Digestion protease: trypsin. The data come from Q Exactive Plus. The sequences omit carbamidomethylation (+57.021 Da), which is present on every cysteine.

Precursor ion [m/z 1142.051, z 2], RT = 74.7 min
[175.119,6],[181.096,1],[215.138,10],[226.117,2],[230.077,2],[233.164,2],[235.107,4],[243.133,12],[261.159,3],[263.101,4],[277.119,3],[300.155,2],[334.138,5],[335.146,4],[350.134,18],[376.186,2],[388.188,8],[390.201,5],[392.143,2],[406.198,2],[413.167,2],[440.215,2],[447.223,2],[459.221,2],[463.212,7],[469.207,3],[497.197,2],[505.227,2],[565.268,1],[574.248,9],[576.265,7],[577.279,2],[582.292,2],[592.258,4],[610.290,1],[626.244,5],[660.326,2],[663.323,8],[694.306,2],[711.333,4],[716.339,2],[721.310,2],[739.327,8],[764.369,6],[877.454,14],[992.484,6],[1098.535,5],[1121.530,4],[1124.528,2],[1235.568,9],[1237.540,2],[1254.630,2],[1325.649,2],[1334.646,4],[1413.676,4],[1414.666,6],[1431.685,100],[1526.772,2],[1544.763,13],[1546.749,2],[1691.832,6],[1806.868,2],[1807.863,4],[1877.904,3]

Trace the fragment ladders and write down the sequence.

The precursor at m/z 1142.051, charge 2+, has a neutral mass of 2282.087 Da.

y ladder, starting at 19.018 for water plus a proton, read from the C-terminus:
y1 175.119: +156.101 = R
y2 335.146: +160.027 = C(+57.02)
y3 463.212: +128.066 = Q
y5 663.323: +200.111 = a gap, perhaps L/I + S, or T + V
y6 764.369: +101.046 = T
y7 877.454: +113.085 = L/I
y8 992.484: +115.030 = D
y9 1121.530: +129.046 = E
y10 1235.568: +114.038 = N
y11 1334.646: +99.078 = V
y12 1431.685: +97.039 = P
y13 1544.763: +113.078 = L/I
y14 1691.832: +147.069 = F
y15 1806.868: +115.036 = D
y16 1877.904: +71.036 = A
Remaining mass between the last y ion and MH+: 405.19 = a stretch that the mass alone does not identify

With a proton (1.007) as the starting point, the b ladder from the N-terminus reads:
b2 243.133: +242.126 = a gap, perhaps E + L/I, or K + N
b3 406.198: +163.065 = Y
b? 592.258: +186.060 = a gap, perhaps W, or A + D, or E + G
b? 739.327: +147.069 = F

Reading, N- to C-terminus: (242.126 Da)YADFLPVNEDLT(200.111 Da)QCR (unresolved stretches are given as masses). Each L may be isoleucine.

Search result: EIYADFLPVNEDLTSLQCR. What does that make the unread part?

EI accounts for the 242.126 gap (calc. 242.127).
SL accounts for the 200.111 gap (calc. 200.116).
The peptide's calculated mass is 2282.089 Da.

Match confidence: confident
Ions assigned: 175.119 [y1]; 215.138 [a2]; 233.164 [int. FL-CO]; 235.107 [int. YA]; 243.133 [b2]; 261.159 [int. FL]; 263.101 [int. DF]; 334.138 [int. ADF]; 335.146 [y2]; 350.134 [int. YAD]; 376.186 [int. DFL]; 388.188 [b3-H2O]; 406.198 [b3]; 440.215 [int. PVNE]; 447.223 [int. ADFL]; 459.221 [b4-H2O]; 463.212 [y3]; 574.248 [b5-H2O]; 592.258 [b5]; 663.323 [y5]; 711.333 [a6]; 716.339 [y12^2]; 721.310 [b6-H2O]; 739.327 [b6]; 764.369 [y6]; 877.454 [y7]; 992.484 [y8]; 1121.530 [y9]; 1235.568 [y10]; 1334.646 [y11]; 1413.676 [y12-H2O]; 1414.666 [y12-NH3]; 1431.685 [y12]; 1526.772 [y13-H2O]; 1544.763 [y13]; 1691.832 [y14]; 1806.868 [y15]; 1877.904 [y16]